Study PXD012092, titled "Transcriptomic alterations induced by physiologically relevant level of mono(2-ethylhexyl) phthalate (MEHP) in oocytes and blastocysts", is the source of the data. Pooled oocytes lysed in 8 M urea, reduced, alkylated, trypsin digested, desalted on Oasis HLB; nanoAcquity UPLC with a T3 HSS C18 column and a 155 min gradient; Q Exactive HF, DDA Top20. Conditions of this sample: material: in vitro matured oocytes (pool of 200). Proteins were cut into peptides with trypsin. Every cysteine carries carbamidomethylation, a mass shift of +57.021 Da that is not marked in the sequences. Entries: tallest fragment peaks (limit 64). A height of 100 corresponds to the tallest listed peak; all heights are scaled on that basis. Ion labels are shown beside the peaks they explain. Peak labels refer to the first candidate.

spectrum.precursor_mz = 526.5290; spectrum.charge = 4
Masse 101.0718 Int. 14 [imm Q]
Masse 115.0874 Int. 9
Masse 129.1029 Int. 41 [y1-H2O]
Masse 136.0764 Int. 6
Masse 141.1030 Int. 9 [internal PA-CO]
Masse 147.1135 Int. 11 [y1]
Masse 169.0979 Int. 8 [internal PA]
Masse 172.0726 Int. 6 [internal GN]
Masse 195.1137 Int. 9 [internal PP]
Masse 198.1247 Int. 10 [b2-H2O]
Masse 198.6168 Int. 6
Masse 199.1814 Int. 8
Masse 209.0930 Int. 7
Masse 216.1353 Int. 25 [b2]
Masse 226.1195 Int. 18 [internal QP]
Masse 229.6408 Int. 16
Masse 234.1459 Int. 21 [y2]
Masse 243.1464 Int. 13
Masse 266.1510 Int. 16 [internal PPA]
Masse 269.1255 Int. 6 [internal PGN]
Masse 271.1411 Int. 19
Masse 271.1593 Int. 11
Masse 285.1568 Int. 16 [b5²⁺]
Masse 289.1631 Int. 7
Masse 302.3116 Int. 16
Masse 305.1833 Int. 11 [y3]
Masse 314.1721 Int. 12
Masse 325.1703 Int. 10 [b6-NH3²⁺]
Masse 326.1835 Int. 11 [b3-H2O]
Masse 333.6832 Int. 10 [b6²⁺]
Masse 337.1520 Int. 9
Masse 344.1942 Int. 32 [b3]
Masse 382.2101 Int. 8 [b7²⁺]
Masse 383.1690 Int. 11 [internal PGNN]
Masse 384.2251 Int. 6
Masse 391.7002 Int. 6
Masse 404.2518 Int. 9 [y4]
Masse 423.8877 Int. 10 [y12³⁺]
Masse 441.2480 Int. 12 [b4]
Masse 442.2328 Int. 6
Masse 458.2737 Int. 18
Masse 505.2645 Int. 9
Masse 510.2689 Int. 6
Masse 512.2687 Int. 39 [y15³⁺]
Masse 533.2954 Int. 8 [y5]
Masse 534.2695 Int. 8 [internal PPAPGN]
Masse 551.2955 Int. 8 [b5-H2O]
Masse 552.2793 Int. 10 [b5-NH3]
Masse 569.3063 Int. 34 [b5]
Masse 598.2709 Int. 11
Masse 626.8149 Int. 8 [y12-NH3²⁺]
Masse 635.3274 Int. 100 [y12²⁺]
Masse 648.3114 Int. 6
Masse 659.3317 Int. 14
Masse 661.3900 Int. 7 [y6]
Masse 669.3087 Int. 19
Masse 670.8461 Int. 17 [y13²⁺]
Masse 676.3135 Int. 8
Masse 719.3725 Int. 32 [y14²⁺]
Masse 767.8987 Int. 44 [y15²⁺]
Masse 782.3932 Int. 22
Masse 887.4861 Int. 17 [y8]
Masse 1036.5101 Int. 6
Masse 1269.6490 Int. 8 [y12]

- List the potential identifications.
  SKQPQPPAPGNNPEKEVASK (confidence 99%)

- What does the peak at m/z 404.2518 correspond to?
  At m/z 404.2518: y4, corresponding to the last 4 residues (VASK), charge 1+.

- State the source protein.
  Aurora kinase A (AURKA, Q2TA06), residues 98 to 117.